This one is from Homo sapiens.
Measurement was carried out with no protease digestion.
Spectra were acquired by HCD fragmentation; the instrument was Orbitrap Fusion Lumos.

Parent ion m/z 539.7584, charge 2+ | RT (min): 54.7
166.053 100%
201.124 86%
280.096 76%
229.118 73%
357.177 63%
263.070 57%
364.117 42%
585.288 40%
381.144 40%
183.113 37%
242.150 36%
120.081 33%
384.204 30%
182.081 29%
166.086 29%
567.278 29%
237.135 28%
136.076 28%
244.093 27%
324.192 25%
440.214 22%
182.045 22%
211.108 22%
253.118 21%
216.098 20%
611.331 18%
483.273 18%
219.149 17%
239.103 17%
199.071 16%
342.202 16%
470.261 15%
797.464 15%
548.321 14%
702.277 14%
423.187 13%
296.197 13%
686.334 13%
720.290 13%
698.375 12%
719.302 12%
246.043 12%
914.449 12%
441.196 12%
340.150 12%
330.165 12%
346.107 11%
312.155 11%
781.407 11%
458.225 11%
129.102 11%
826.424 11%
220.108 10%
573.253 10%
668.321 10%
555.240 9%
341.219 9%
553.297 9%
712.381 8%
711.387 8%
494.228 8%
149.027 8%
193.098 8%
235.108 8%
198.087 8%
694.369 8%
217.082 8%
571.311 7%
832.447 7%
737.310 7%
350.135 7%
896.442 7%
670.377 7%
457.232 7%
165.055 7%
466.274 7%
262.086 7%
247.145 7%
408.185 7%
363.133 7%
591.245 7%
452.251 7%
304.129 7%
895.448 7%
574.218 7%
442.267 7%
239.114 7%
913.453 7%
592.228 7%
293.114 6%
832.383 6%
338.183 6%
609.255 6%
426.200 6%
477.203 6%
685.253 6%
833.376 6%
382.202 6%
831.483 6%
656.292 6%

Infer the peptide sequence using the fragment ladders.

With a charge of 2+, the precursor at m/z 539.7584 amounts to 1077.502 Da as a neutral molecule.

Here is the y series, read from the C-terminus and starting from water plus a proton (19.018):
y1 166.053: +147.035 = M(+15.99)
y2 280.096: +114.043 = N
y3 381.144: +101.048 = T
y4 494.228: +113.084 = L/I
y5 609.255: +115.027 = D
y6 737.310: +128.055 = Q
MH+ minus the last y ion: 341.20 = residues not identified by this step

b series (read from the N-terminus; start 1.007, a proton):
b2 229.118: +228.111 = a gap that fits D + L/I, or E + V, or M + P (order open)
b3 342.202: +113.084 = L/I
b4 470.261: +128.059 = Q
b5 585.288: +115.027 = D
b6 698.375: +113.087 = L/I
Step from the final b ion to the whole peptide (MH+ - H2O): 362.12 = residues not identified by this step

That gives <228.111>LQDLTNM(ox); these steps do not settle the rest. L stands for leucine or isoleucine, which have the same mass.

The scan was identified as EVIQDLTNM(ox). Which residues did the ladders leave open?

The gap of 228.111 is EV, calculated 228.111.
Peptide mass: 1077.501 Da (calculated).

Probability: 99%
Ion assignments: 166.053 = y1, 201.124 = a2, 280.096 = y2, 229.118 = b2, 357.177 = internal IQD, 263.070 = y2-NH3, 364.117 = y3-NH3, 585.288 = b5, 381.144 = y3, 242.150 = internal IQ, 567.278 = b5-H2O, 244.093 = internal QD, 324.192 = b3-H2O, 211.108 = b2-H2O, 216.098 = y2-CH4SO, 342.202 = b3, 470.261 = b4, 720.290 = y6-NH3, 698.375 = b6, 719.302 = y6-H2O, 330.165 = internal DLT, 312.155 = internal DLT-H2O, 781.407 = b7-H2O, 458.225 = internal QDLT, 341.219 = internal VIQ, 494.228 = y4, 737.310 = y6, 896.442 = b8-NH3, 670.377 = a6, 262.086 = y2-H2O, 363.133 = y3-H2O, 591.245 = y5-H2O, 452.251 = b4-H2O, 895.448 = b8-H2O, 442.267 = a4, 592.228 = y5-NH3, 832.383 = y7-H2O, 609.255 = y5, 477.203 = y4-NH3, 833.376 = y7-NH3